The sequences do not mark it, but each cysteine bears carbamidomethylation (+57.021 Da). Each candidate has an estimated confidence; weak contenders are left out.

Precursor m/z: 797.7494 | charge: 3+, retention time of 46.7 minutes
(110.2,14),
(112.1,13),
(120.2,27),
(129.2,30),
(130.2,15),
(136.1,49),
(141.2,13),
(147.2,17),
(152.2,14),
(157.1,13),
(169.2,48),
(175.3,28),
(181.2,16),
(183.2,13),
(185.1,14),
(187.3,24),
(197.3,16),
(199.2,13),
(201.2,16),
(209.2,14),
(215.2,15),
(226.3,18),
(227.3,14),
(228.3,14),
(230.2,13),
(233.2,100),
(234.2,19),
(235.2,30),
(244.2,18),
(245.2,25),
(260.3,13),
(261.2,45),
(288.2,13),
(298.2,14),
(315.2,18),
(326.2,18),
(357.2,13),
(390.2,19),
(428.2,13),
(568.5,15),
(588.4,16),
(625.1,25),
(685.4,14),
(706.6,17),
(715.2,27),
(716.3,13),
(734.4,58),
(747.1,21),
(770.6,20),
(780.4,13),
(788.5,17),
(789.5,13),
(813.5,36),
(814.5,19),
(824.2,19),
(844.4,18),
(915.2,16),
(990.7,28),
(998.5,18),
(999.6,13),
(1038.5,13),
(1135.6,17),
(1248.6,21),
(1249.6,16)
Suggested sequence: M(ox)IEFDNLTYLHGKPQGTGLLK, 0.99
Modified residues: oxidation on M1
Chemical formula: C108H171N27O32S
Error: -1.7 ppm
Bonds covered: 11 of 20
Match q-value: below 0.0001
Species: Escherichia coli
Marked peaks:
a2	233.2
imm. Y	136.1
b2	261.2
y8	813.5
y1-H2O	129.2
imm. F	120.2
y12²⁺	625.1
y3²⁺	187.3
y12	1248.6
b3	390.2
y8+i	814.5
y10	998.5
y1	147.2
y11	1135.6
y13²⁺	706.6
y6	588.4
y12+i	1249.6
y11²⁺	568.5
imm. H	110.2
y10+i	999.6
y2	260.3

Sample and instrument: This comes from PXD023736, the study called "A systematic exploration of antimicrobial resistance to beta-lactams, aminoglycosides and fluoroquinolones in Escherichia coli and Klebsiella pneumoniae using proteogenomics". Species sampled: Escherichia coli. The sample: material: cell pellet; medium: Mueller-Hinton II broth; time: overnight culture. Protease used: trypsin. Mass spectrometer Orbitrap Fusion Lumos, fragmentation HCD. Fragments were measured at unit resolution, so match them within 0.5 m/z.